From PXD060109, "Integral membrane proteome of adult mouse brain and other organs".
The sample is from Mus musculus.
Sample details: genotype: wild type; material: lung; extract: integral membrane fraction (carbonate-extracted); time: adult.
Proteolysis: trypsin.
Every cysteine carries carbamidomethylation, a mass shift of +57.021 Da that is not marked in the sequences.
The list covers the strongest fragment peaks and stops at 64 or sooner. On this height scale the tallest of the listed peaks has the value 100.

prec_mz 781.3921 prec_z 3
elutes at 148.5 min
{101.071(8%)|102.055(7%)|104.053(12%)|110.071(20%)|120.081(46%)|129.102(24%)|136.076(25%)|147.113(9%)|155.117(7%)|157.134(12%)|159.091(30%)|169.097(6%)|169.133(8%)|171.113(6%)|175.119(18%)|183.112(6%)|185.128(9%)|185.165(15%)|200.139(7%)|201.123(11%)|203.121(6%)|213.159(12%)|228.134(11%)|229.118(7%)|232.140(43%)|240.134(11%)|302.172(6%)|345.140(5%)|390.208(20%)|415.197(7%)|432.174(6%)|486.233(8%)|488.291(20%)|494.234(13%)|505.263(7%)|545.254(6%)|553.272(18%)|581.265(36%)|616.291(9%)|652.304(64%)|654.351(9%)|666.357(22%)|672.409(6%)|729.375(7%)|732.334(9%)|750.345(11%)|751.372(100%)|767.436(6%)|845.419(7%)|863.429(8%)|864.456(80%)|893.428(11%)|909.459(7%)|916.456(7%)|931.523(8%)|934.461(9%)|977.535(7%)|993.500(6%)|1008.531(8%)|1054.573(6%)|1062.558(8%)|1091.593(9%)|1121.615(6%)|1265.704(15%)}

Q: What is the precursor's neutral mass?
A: With 1.00728 as the proton mass, (m/z − 1.00728) × 3 = 2341.154 Da.

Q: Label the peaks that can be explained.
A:
m/z 175.119: y1
m/z 232.140: y2
m/z 494.234: y4
m/z 581.265: y5
m/z 652.304: y6
m/z 751.372: y7
m/z 864.456: y8
m/z 977.535: y9
m/z 229.118: b2
m/z 415.197: b3
m/z 486.233: b4
m/z 750.345: b6
m/z 863.429: b7
m/z 934.461: b8
m/z 732.334: b6-18
m/z 845.419: b7-18
m/z 916.456: b8-18
m/z 201.123: a2
m/z 157.134: LA-28 internal
m/z 171.113: VA internal
m/z 185.128: LA internal
m/z 185.165: IV-28 internal
m/z 200.139: NI-28 internal
m/z 213.159: IV internal
m/z 228.134: NI internal
m/z 345.140: TEN internal
m/z 432.174: STEN internal
m/z 102.055: imm E
m/z 120.081: imm F
m/z 136.076: imm Y
m/z 159.091: imm W

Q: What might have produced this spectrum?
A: LN[+0.9840]WATYLASTENIIVASFDGR
Confidence in the match: 0.95

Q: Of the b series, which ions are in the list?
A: b2, b3, b4, b6, b7 and b8.

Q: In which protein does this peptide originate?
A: Dipeptidyl peptidase 4 (Dpp4, P28843), residues 555 to 575.

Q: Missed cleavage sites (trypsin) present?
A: No missed cleavages.

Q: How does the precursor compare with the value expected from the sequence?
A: The error is -1.9 ppm, given a calculated m/z of 781.3936.